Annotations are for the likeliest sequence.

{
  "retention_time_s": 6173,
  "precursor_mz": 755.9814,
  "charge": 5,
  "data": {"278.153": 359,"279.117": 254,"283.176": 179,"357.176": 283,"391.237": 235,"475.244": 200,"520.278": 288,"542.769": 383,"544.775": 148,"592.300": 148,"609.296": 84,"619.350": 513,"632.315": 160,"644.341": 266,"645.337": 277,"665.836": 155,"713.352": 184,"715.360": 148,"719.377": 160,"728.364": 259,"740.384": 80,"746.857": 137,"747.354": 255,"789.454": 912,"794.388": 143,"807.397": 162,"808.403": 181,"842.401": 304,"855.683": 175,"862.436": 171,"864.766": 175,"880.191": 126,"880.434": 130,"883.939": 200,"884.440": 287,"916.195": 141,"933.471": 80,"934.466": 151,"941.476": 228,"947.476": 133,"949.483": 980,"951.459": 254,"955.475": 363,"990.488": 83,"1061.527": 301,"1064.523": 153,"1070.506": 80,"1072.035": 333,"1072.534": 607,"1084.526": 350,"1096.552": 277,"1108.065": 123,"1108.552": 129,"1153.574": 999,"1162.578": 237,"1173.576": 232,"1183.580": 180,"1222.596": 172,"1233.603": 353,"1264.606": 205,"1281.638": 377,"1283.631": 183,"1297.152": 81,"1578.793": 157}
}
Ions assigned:
y10: 1153.574
y8: 949.483
y7: 789.454
y19²⁺ isotope: 1072.534
y5: 619.350
y11: 1281.638
y2: 278.153
y19²⁺: 1072.035
y4: 520.278
b3: 357.176
y9: 1096.552
y3: 391.237
b8: 941.476
y11-NH3: 1264.606
y8²⁺: 475.244
b14-H2O²⁺: 808.403
y11-H2O²⁺: 632.315
y14: 1578.793
b9: 1070.506
ID: IENPK(carb)TSQEVFVM(ox)APHSKDPSIQGFC(cam)GIVEIMK
Confidence: very low, 30%
Other possibilities: (carb)-IENPKTSQEVFVM(ox)APHSKDPSIQGFC(cam)GIVEIMK (very low, 10%); something unlisted (low, 60%)
The doubt is over which residue is modified.
Neutral mass: 3774.871 Da

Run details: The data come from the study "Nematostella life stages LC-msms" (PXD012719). The biological material was derived from Nematostella vectensis. Enzymatic digestion was performed using trypsin. MS instrument: Q Exactive | fragmentation: HCD.